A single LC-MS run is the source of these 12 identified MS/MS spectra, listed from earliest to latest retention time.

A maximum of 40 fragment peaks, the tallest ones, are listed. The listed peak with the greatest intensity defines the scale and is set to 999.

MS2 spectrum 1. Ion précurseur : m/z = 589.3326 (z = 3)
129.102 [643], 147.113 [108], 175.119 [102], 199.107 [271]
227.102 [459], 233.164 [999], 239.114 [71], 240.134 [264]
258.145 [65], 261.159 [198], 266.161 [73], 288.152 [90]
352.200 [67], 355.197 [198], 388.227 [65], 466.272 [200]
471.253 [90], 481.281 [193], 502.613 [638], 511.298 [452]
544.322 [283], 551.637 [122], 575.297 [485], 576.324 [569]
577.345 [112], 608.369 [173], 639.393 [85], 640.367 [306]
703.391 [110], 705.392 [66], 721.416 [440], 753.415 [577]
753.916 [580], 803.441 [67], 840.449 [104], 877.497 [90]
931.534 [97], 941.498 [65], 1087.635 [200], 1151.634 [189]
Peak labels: 233.164: a2, 502.613: y13^3, 753.916: y13^2+i, 753.415: y13^2, 576.324: y10^2, 575.297: y5, 511.298: y5-CH4SO, 721.416: y13-CH4SO^2, 640.367: y11^2, 544.322: y10-CH4SO^2, 1087.635: y10-CH4SO, 355.197: internal PEK, 261.159: b2, 1151.634: y10, 608.369: y11-CH4SO^2, 551.637: y14^3, 577.345: internal PITHK, 703.391: y6, 840.449: y7, 175.119: y1, 471.253: y8^2, 288.152: y5^2, 877.497: y8-CH4SO, 639.393: y6-CH4SO, 352.200: y6^2, 941.498: y8
Peptide: IFPEKPITHKPM[Oxidation]GVR (confident, 99%)
Precursor error: +2.9 ppm | Protein match: Large ribosomal subunit protein uL16 (rplP, C7GCZ8)

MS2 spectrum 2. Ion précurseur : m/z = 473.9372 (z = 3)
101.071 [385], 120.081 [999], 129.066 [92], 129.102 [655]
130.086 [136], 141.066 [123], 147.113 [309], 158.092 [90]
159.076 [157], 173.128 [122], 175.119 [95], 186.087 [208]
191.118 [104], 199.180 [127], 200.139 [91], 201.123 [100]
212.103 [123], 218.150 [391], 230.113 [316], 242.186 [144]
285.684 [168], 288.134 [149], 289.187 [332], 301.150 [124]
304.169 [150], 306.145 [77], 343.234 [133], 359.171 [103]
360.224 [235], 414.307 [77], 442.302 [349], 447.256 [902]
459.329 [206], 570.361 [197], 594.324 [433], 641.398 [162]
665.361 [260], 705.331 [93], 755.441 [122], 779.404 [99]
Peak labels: 120.081: imm F, 447.256: y5, 129.102: y1-H2O, 594.324: y6, 218.150: y2, 101.071: imm Q, 442.302: b4, 289.187: y3, 230.113: internal SAA, 147.113: y1, 665.361: y7, 360.224: y4, 186.087: internal AN, 570.361: b5, 285.684: b5^2, 641.398: b6, 159.076: internal SA, 288.134: internal AFS-H2O, 242.186: b2, 130.086: y1-NH3, 343.234: b3, 301.150: internal SAAA, 141.066: internal SA-H2O, 212.103: internal SAA-H2O, 755.441: b7, 201.123: y2-NH3, 779.404: y8, 200.139: y2-H2O, 158.092: internal AN-CO, 414.307: a4, 306.145: internal AFS
Peptide: KLTVQANAFSAAAK (confident, 99%)
Precursor error: +1.1 ppm | Protein match: Large ribosomal subunit protein uL15 (rplO, C7GCY5)

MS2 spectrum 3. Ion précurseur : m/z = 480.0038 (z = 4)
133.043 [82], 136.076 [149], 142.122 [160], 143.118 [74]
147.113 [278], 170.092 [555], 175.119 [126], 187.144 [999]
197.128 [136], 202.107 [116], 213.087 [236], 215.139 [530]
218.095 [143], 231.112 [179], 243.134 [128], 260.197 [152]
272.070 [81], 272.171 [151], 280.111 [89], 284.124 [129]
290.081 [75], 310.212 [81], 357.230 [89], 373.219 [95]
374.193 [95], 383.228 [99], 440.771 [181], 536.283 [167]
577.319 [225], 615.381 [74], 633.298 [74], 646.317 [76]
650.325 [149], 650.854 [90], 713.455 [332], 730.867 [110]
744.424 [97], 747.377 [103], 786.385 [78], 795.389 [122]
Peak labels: 187.144: y3^2, 215.139: b2, 147.113: y1, 577.319: y10^2, 440.771: y7^2, 260.197: y2, 197.128: b2-H2O, 243.134: internal LE, 795.389: y13^2, 730.867: y12^2, 650.854: y11^2, 133.043: imm C(cam), 272.070: internal EC[Carbamidomethyl]-H2O, 310.212: b3-H2O, 786.385: y13-H2O^2, 290.081: internal EC[Carbamidomethyl], 615.381: y5
Peptide: ITLEC[Carbamidomethyl]FGTDHKNQIIK (confident, 99%)
Precursor error: +1.8 ppm

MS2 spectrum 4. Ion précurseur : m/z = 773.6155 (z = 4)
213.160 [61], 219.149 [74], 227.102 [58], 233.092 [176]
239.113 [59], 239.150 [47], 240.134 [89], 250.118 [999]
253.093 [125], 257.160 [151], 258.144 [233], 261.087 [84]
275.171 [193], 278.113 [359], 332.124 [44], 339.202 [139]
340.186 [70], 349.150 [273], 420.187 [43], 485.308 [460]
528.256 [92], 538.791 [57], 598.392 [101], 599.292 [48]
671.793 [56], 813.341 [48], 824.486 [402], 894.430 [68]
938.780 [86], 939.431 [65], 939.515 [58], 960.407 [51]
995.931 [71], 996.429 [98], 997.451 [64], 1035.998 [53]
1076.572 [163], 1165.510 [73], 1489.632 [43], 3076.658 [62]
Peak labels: 250.118: a2, 485.308: y4, 824.486: y7, 278.113: b2, 349.150: b3, 258.144: y2-NH3, 275.171: y2, 1076.572: y9, 257.160: y2-H2O, 339.202: internal PIQ, 253.093: internal HD, 598.392: y5, 996.429: b9-NH3, 938.780: y24^3, 261.087: b2-NH3, 340.186: internal PEL, 239.113: internal TH, 939.515: y8, 227.102: internal PE, 538.791: y9^2, 671.793: b12^2, 332.124: b3-NH3, 420.187: b4
Peptide: NYAATHFAHEEAYMEHIHDPELPIQK (probable, 90%)
Precursor error: +1.1 ppm

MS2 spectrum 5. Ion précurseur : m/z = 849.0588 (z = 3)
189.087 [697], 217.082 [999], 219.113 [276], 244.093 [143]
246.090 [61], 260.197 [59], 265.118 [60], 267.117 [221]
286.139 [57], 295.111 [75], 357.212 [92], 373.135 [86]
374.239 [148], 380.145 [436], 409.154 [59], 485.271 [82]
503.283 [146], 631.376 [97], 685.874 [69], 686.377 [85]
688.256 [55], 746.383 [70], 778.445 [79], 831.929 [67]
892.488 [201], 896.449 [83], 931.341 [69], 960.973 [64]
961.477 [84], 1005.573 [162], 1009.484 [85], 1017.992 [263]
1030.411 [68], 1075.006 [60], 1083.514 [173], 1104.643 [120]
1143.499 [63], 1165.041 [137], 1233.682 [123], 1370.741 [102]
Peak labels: 217.082: b2, 189.087: a2, 380.145: b3, 1017.992: y16^2, 267.117: internal YM-CO, 892.488: y7, 1083.514: y17^2, 1005.573: y8, 374.239: y3, 503.283: y4, 244.093: internal NE, 1165.041: y18^2, 1233.682: y10, 1104.643: y9, 1370.741: y11, 631.376: y5, 357.212: y3-NH3, 373.135: internal NEE, 686.377: y11^2+i, 1009.484: y16-NH3^2, 961.477: y15^2+i, 896.449: y14^2, 485.271: y4-H2O, 778.445: y6, 295.111: internal YM, 685.874: y11^2, 831.929: y13^2, 960.973: y15^2, 246.090: internal MN, 1075.006: y17-NH3^2, 409.154: internal YMN, 260.197: y2
Peptide: SEYMNEEYEHEVINFKENIK (confident, 99%)
Precursor error: +2.6 ppm

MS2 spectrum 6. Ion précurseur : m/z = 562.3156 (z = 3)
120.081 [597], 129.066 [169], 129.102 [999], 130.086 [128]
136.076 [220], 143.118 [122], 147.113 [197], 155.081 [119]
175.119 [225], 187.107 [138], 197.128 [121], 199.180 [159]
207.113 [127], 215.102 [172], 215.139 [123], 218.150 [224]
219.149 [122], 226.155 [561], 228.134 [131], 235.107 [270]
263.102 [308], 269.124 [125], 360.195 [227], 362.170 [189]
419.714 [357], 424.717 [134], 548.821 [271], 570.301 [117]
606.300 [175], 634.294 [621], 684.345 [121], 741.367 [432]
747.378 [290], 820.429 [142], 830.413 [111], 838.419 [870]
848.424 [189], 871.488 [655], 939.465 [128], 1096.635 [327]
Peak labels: 129.102: y1-H2O, 871.488: y8, 120.081: imm F, 1096.635: y10, 548.821: y10^2, 218.150: y2, 147.113: y1, 362.170: internal VDF, 129.066: b2, 228.134: b3, 130.086: y1-NH3
Peptide: GAVDFVPKPTNVIEAK (probable, 90%)
Precursor error: +3.2 ppm | Protein match: Protein-glutamate methylesterase/protein-glutamine glutaminase (cheB, C7GBT5)
Likely interfering peptide: SFRNEITPGNFTFR [z=3] - 175.119: y1, 235.107: b2, 570.301: y4, 634.294: b5, 684.345: y5, 741.367: y6, 747.378: b6, 838.419: y7, 848.424: b7, 939.465: y8

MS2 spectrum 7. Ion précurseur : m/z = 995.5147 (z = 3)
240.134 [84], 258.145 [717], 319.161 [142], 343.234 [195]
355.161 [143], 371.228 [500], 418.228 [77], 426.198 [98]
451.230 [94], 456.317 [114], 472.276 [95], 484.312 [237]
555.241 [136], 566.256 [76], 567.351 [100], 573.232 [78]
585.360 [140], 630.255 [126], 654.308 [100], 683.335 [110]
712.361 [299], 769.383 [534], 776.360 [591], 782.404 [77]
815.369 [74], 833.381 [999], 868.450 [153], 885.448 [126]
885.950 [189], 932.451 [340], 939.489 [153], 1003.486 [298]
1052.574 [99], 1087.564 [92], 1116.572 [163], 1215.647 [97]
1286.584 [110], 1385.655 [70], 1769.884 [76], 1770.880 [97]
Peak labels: 833.381: y9, 258.145: b3, 776.360: y8, 769.383: y9-CH4SO, 371.228: b4, 932.451: y10, 712.361: y8-CH4SO, 1003.486: y11, 484.312: b5, 343.234: a4, 885.950: b17^2+i, 1116.572: y12, 939.489: y11-CH4SO, 868.450: y10-CH4SO, 355.161: internal PQE, 319.161: y3, 585.360: b6, 555.241: internal PQEAE, 885.448: b17^2, 456.317: a5, 567.351: b6-H2O, 654.308: internal PQEAEV, 1052.574: y12-CH4SO, 426.198: internal PQEA, 1770.880: b17+i, 1215.647: b12, 1087.564: b11, 240.134: b3-H2O, 573.232: internal PGGM[Oxidation]VD, 418.228: y4, 1769.884: b17, 815.369: y9-H2O
Peptide: SGIILTSSAQEKPQEAEVIAVGPGGM[Oxidation]VDGK (probable, 90%)
Precursor error: +1.7 ppm | Protein match: Co-chaperonin GroES (groS, C7GCT7)

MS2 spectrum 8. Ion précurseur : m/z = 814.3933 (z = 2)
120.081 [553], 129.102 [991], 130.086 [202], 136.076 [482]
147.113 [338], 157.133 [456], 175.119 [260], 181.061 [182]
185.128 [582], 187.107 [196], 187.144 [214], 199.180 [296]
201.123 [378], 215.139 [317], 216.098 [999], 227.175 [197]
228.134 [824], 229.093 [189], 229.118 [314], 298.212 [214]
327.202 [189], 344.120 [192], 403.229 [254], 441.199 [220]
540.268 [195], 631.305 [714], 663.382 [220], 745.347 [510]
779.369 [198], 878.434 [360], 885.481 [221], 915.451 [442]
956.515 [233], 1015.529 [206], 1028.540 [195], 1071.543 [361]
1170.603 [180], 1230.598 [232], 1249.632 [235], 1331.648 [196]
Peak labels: 216.098: b2, 129.102: y1-H2O, 120.081: imm F, 136.076: imm Y, 147.113: y1, 1249.632: y11, 441.199: internal VPED, 1015.529: y9, 130.086: y1-NH3, 540.268: internal PEDVV
Peptide: SQYSFTVPEDVVEK (probable, 90%)
Precursor error: -3.5 ppm | Protein match: Diadenosine hexaphosphate hydrolase (ndx1, C7G7J9)
Likely interfering peptide: AILTSDLGINPTNDGK [z=2] - 185.128: b2, 298.212: b3, 631.305: y6, 745.347: y7, 915.451: y9, 1028.540: y10, 1230.598: y12, 1331.648: y13

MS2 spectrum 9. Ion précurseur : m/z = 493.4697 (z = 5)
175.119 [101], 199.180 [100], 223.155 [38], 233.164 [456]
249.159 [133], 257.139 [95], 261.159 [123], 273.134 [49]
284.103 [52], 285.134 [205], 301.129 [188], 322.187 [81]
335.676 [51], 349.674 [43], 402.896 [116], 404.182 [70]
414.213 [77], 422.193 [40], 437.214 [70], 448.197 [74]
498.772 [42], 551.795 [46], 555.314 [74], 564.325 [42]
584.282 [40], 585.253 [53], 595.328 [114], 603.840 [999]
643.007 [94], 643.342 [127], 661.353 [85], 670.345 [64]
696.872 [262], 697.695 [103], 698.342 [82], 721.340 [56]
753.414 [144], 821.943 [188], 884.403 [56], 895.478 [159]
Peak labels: 603.840: y9^2, 233.164: a2, 696.872: y11^2, 285.134: internal HF, 301.129: internal YH, 821.943: y13^2, 895.478: y14^2, 753.414: y12^2, 643.342: y15^3+i, 261.159: b2, 402.896: y9^3, 595.328: y9-NH3^2, 175.119: y1, 257.139: internal HF-CO, 643.007: y15^3, 661.353: y10^2, 322.187: y2, 414.213: internal LYH, 448.197: internal YHF, 555.314: y8^2, 437.214: internal HIAD, 585.253: internal YHFH, 273.134: internal YH-CO, 564.325: y4, 498.772: y7^2, 422.193: internal HFH
Peptide: FLLYHFHIADPIRFENKFR (confident, 99%)
Precursor error: +4.4 ppm

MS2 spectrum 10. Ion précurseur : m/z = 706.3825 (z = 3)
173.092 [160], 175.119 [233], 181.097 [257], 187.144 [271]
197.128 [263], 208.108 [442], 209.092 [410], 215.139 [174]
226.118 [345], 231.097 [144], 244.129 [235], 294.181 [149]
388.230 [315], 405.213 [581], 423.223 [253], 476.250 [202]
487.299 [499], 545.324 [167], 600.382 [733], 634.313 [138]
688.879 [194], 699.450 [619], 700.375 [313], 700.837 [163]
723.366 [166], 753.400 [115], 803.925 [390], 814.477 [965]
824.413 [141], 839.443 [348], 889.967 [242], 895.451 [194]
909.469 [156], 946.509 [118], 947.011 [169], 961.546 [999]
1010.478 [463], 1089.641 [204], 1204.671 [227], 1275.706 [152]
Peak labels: 961.546: y8, 814.477: y7, 600.382: y5, 699.450: y6, 487.299: y4, 1010.478: b10-H2O, 208.108: b2-H2O, 209.092: b2-NH3, 803.925: y14^2, 839.443: y15^2, 226.118: b2, 388.230: y3, 700.375: parent-H2O^3, 187.144: internal LT-CO, 197.128: internal LT-H2O, 423.223: b4-NH3, 889.967: y16^2, 244.129: internal DK, 175.119: y1, 1204.671: y10, 1089.641: y9, 688.879: y12^2, 895.451: b9-H2O, 215.139: internal LT, 947.011: y17^2+i, 545.324: y9^2, 723.366: b7-H2O, 700.837: b13-H2O^2, 173.092: internal TA, 1275.706: y11, 231.097: internal TE, 824.413: b8-H2O, 946.509: y17^2, 753.400: y13^2
Peptide: QPLTATETADKFDVLVNVR (confident, 99%)
Precursor error: +4.4 ppm | Protein match: Small ribosomal subunit protein uS9 (rpsI, C7G8L2)

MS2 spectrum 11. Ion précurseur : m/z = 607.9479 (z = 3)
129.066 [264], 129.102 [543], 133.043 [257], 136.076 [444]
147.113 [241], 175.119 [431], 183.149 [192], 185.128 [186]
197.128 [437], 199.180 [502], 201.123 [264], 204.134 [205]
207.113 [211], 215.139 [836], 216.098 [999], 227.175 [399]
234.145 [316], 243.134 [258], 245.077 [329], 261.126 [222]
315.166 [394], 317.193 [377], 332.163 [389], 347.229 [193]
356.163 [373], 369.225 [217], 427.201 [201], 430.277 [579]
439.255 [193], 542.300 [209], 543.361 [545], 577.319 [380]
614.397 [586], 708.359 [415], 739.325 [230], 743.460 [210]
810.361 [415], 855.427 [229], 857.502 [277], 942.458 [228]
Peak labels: 215.139: a2, 129.102: y1-H2O, 708.359: y6, 577.319: y5, 356.163: b3-H2O, 234.145: y2, 243.134: b2, 133.043: imm C(cam), 147.113: y1, 855.427: y7, 942.458: y8, 427.201: b4-H2O, 347.229: y3
Peptide: EIMAFC[Carbamidomethyl]QSFMTELSK (confident, 99%)
Precursor error: +3.9 ppm | Protein match: Glutamate dehydrogenase (gdh, C7G5J4)
Likely interfering peptide: TNVTLIFTANQALLAAR [z=3] - 175.119: y1, 216.098: b2, 315.166: b3, 317.193: y3, 430.277: y4, 543.361: y5, 614.397: y6

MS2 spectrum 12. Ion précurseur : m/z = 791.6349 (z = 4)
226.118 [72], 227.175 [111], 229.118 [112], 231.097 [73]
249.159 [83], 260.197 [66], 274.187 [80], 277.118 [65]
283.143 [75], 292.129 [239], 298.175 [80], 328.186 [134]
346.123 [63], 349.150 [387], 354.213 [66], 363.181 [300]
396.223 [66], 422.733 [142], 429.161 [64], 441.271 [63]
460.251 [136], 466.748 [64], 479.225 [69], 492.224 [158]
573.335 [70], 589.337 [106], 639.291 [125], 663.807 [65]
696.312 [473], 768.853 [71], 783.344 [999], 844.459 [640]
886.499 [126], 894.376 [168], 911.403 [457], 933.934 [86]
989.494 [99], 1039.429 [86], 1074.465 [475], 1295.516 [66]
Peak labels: 783.344: y7, 1074.465: y9, 696.312: y6, 911.403: y8, 349.150: b3, 363.181: y3, 292.129: internal YQ, 894.376: y8-NH3, 492.224: y4, 328.186: internal IVD, 639.291: y5, 229.118: internal DL, 227.175: internal LI, 768.853: b12^2, 1295.516: b10, 277.118: internal FE, 441.271: internal LIVD
Peptide: NAYFEC[Carbamidomethyl]IHEMKLIVDLIYQSGFEGMR (probable, 90%)
Precursor error: +4.0 ppm | Protein match: Ketol-acid reductoisomerase (NADP(+)) (ilvC, C7GFH3)

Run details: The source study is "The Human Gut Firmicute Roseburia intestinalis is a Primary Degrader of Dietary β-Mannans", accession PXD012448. Sample species: Roseburia intestinalis L1-82. The sample: strain: L1-82; genome: PRJNA30005; medium: YCFA with 0.5% glucose; time: mid-exponential phase. enzyme=trypsin. Mass spectrometer Q Exactive, fragmentation HCD.